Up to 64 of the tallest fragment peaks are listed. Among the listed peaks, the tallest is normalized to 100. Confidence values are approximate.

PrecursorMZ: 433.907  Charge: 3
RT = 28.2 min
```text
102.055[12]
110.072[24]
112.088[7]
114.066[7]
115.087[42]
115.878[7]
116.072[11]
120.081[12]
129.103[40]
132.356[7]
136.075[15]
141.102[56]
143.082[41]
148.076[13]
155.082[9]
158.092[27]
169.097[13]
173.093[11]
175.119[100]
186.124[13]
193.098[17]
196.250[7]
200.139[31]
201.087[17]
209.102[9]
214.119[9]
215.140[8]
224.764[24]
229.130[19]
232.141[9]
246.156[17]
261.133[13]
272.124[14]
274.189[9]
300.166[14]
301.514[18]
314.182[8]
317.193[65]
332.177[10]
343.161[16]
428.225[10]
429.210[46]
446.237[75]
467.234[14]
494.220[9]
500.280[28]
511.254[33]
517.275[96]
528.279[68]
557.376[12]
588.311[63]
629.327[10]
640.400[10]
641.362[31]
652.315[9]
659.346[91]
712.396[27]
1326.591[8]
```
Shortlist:
1. [Carbamidomethyl]-KQDVIAAAEAAR (medium)
2. K[Carbamidomethyl]QDVIAAAEAAR (very low)
The site of the modification is ambiguous.
Marked peaks under the best match:
- imm E, 102.055
- imm R-NH3, 112.088
- internal AA-CO, 115.087
- internal AA, 143.082
- y1-NH3, 158.092
- internal AE-CO, 173.093
- y1, 175.119
- b1, 186.124
- internal AE, 201.087
- internal AAA, 214.119
- y2-NH3, 229.130
- y2, 246.156
- internal AAE, 272.124
- y3-NH3, 300.166
- b2, 314.182
- y3, 317.193
- internal QDV, 343.161
- y4-H2O, 428.225
- b3, 429.210
- y4, 446.237
- a4, 500.280
- b4-NH3, 511.254
- y5, 517.275
- b4, 528.279
- y6, 588.311
- b5, 641.362
- y7, 659.346
- b6, 712.396

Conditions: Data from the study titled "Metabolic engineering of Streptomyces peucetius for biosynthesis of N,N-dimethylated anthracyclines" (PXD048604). The sample originates from Streptomyces peucetius subsp. caesius. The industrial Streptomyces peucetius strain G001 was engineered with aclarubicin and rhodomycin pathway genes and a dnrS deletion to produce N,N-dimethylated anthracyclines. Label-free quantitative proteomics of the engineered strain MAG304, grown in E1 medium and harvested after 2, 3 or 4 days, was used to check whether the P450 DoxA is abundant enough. Cleaved with trypsin. Acquired on Q Exactive HF with HCD.